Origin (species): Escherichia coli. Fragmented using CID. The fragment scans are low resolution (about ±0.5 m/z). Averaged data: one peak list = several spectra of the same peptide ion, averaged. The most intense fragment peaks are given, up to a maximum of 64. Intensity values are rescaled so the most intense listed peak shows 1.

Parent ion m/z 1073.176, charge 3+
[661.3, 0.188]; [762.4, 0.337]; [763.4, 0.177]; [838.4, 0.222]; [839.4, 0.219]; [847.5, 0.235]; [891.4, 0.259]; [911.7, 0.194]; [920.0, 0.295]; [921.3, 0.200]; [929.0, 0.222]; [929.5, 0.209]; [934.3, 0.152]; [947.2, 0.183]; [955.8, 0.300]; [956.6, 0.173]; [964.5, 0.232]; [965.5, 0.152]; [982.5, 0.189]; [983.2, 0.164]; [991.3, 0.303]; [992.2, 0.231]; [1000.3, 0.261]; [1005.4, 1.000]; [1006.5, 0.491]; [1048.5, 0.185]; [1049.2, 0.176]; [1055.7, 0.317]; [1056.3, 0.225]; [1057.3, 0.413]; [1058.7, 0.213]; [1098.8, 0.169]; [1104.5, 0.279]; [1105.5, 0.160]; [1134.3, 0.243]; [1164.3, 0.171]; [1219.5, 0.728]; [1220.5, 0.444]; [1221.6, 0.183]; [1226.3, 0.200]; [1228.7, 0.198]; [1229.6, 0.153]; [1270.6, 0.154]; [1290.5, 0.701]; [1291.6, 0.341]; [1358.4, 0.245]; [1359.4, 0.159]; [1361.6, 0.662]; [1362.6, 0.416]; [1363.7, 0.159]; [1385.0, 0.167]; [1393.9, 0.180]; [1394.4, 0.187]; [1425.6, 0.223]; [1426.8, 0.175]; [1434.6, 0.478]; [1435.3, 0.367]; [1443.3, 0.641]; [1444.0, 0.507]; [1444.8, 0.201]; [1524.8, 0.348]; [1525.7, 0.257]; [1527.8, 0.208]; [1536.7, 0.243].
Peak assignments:
661.3	y7
762.4	y8
891.4	y9
1005.4	y10
1104.5	y11
1219.5	y12
1290.5	y13
1361.6	y14
1524.8	y15
1134.3	y22(2+)
1226.3	y24(2+)
847.5	b16(2+)
929.0	b17(2+)
964.5	b18(2+)
1057.3	b20(2+)
1228.7	b23(2+)
1443.3	b28(2+)
934.3	b9-NH3
920.0	b17-H2O(2+)
838.4	b16-H2O(2+) or b8
1358.4	y26(2+) or b26(2+)
763.4	y8 M+1
1006.5	y10 M+1
1105.5	y11 M+1
1220.5	y12 M+1
1291.6	y13 M+1
1362.6	y14 M+1
1525.7	y15 M+1
Plausible peptides:
  GNDTDTYALKDTNGNLYAADVNETTGAVSVK [0.99]
Modifications: none | Chemical formula: C135H213N37O54 | Share of listed intensity explained: 56% | Backbone bonds with an ion: 12 of 30 | From protein: Flagellin (fliC, P04949) | Residues: 312-342 | Stretches of unproven order: G1-Y7, A8-L9, K10-L16, T25-V28, S29-K31